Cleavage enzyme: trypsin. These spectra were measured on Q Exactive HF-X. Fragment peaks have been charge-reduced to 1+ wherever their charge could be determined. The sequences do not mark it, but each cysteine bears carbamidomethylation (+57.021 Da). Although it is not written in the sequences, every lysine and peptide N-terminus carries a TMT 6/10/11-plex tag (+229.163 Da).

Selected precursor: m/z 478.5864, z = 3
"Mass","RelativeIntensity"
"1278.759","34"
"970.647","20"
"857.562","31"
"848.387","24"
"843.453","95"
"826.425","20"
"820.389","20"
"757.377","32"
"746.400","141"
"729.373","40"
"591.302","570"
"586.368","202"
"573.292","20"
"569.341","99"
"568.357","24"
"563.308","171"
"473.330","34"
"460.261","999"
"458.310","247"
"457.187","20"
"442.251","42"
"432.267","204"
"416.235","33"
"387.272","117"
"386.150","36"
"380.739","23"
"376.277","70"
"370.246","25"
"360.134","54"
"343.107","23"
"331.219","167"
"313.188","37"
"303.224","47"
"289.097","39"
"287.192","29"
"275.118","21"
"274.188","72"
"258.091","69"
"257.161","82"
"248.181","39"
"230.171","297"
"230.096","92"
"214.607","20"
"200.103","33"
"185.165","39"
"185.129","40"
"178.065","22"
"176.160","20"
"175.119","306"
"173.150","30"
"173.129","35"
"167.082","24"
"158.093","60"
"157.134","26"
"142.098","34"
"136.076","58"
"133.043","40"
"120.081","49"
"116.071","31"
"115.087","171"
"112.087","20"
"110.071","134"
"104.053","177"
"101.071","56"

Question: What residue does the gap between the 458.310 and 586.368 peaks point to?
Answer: A difference of 128.058 is observed; it matches glutamine (Q), residue mass 128.059.

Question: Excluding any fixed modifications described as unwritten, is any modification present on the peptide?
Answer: No, none to report.

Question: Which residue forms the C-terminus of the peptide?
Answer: Arginine (R).

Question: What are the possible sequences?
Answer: TEMPCQALVR (near certain, 99%)

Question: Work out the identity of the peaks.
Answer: imm(Q) 101.071, imm(M) 104.053, imm(R-NH3) 112.087, imm(C(cam)) 133.043, internal-AL-CO 157.134, y1-NH3 158.093, y1 175.119, internal-AL 185.129, internal-QA 200.103, internal-PC-CO 230.096, intact tag 230.171, y2-NH3 257.161, internal-PC 258.091, y2 274.188, internal-CQ 289.097, a1 303.224, internal-QAL 313.188, b1 331.219, internal-CQA 360.134, y3-NH3 370.246, internal-PCQ 386.150, y3 387.272, a2 432.267, b2-H2O 442.251, internal-PCQA 457.187, y4 458.310, b2 460.261, a3 563.308, y5-NH3 569.341, b3-H2O 573.292, y5 586.368, b3 591.302, y6-NH3 729.373, y6 746.400, a5 820.389, y7-NH3 826.425, y7 843.453, b5 848.387

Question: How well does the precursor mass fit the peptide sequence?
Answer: +0.3 ppm, based on a calculated m/z of 478.5863.

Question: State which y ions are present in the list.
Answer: y1, y2, y3, y4, y5, y6 and y7.

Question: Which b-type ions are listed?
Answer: b1, b2, b3 and b5.